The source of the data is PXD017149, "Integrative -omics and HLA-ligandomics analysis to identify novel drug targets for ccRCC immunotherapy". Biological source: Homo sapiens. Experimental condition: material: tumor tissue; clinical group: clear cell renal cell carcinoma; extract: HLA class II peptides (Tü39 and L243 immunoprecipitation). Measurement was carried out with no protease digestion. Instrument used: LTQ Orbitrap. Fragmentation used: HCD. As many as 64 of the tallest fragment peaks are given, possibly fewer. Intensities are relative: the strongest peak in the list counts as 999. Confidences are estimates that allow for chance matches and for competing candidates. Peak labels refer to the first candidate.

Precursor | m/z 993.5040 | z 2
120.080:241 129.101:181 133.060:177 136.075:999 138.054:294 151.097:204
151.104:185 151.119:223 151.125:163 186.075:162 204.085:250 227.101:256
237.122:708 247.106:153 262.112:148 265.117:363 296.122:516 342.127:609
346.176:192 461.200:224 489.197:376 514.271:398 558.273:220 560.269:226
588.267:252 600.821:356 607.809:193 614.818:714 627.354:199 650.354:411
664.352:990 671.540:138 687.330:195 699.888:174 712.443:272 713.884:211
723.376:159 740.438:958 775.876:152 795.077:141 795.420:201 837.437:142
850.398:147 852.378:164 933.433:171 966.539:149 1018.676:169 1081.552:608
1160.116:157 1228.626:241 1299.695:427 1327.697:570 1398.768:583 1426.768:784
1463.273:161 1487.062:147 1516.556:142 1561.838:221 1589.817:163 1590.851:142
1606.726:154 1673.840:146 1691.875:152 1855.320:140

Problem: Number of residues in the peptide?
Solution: 16 residues.

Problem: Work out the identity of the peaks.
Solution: y1 +N at 133.06, y2 +Y at 296.12, b4 at 514.27, b5 +L at 627.35, b6 +L at 740.44, b8 +PE at 966.54, b9 +D at 1081.55, b10 +F at 1228.63, b10^2 at 614.82, b11 +V at 1327.70, b11^2 at 664.35, b12 +V at 1426.77, b12^2 at 713.88, b13 +Y at 1589.82, b13^2 at 795.42, b14-NH3 at 1673.84, a6 at 712.44, a11 at 1299.70, a12 at 1398.77, a13 at 1561.84, internal PE at 227.10, internal YT-CO at 237.12, internal YT-H2O at 247.11, internal YT at 265.12, internal PED at 342.13, internal PEDF at 489.20, internal PEDFV at 588.27, internal PEDFVV at 687.33, imm. F at 120.08, imm. Y at 136.08

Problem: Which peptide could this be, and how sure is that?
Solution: RNKDLLPEDFVVYTYN
Reliability: 99%
Next best: none close

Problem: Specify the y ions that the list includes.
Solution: y1 and y2.

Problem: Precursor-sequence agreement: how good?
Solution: The mass error is +2.0 ppm, as the calculated m/z is 993.5020.

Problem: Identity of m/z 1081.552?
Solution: The ion b9 accounts for m/z 1081.552: the first 9 residues (RNKDLLPED), charge 1+.

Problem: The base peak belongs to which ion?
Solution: That's imm. Y at m/z 136.075, in other words the immonium ion of tyrosine.